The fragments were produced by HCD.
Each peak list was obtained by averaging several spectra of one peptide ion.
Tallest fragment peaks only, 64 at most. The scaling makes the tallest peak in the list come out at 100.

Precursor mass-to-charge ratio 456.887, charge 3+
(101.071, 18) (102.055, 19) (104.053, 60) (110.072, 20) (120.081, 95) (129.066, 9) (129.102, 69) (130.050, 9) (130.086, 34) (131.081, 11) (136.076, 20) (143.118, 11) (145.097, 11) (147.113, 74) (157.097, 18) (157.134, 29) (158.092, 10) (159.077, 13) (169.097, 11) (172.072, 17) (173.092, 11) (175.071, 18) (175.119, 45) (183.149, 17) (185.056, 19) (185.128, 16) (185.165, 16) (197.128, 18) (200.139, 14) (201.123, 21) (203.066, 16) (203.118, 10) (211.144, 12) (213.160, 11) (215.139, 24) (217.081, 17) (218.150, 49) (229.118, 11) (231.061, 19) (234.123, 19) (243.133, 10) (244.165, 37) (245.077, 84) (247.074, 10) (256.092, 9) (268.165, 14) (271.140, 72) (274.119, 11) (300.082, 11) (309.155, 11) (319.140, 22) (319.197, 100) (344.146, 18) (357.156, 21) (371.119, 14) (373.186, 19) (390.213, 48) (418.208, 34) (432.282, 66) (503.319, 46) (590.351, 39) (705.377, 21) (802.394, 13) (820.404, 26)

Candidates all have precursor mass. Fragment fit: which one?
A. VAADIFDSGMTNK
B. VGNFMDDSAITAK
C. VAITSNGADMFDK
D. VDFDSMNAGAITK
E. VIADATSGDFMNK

VGNFMDDSAITAK, option B. Ion types: b and y; matched: 3 for A, 11 for B, 1 for C, 2 for D and 3 for E.

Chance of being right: 99%
Marked peaks:
147.113  y1+
218.150  y2+
319.197  y3+
432.282  y4+
503.319  y5+
590.351  y6+
705.377  y7+
820.404  y8+
157.097  b2+
271.140  b3+
418.208  b4+
130.086  y1-NH3+
200.139  y2-H2O+
201.123  y2-NH3+
802.394  y8-H2O+
129.102  a2+
390.213  a4+
131.081  int SA-CO
145.097  int TA-CO
157.134  int AI-CO
159.077  int SA
172.072  int GN
173.092  int TA
175.071  int DS-CO
185.056  int DS-H2O
185.128  int AI
197.128  int IT-H2O
203.066  int DS
215.139  int IT
231.061  int DD
247.074  int MD
319.140  int GNF
104.053  imm. M
120.081  imm. F